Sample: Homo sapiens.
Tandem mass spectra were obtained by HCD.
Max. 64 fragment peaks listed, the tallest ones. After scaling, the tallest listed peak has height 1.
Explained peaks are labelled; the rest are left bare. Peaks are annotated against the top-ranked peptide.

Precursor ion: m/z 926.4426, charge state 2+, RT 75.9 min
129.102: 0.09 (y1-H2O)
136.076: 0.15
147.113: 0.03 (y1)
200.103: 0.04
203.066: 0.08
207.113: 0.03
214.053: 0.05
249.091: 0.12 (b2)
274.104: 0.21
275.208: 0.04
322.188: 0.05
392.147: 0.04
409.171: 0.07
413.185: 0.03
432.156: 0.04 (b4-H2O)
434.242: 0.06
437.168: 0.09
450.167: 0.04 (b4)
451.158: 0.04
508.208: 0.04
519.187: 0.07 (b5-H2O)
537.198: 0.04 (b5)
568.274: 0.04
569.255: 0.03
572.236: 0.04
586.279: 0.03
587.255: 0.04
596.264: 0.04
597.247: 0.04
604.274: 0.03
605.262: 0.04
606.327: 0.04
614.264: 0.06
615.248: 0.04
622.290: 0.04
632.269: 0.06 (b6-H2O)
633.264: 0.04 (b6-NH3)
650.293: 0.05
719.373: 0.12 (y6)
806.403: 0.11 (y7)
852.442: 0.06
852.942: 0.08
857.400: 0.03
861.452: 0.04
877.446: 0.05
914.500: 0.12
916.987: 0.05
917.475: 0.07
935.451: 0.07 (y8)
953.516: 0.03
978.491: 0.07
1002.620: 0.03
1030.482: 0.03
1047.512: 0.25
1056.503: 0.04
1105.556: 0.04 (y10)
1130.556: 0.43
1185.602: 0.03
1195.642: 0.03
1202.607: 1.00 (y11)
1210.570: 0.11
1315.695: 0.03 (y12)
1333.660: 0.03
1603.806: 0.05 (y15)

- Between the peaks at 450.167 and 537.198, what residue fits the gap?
  Observed 87.031, residue mass 87.032, matched to serine (S).

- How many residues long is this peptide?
  Peptide length = 17 residues.

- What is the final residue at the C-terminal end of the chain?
  Lysine, i.e. K.

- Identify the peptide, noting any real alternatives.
  TM[Oxidation]SNSIPGIESPFEQAK (99%)

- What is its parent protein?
  X-ray repair cross-complementing protein 5 (XRCC5, P13010), residues 19 to 35.

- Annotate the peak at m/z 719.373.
  The m/z 719.373 peak is y6, meaning the last 6 residues (PFEQAK), charge 1+.

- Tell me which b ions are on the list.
  b2, b4 and b5.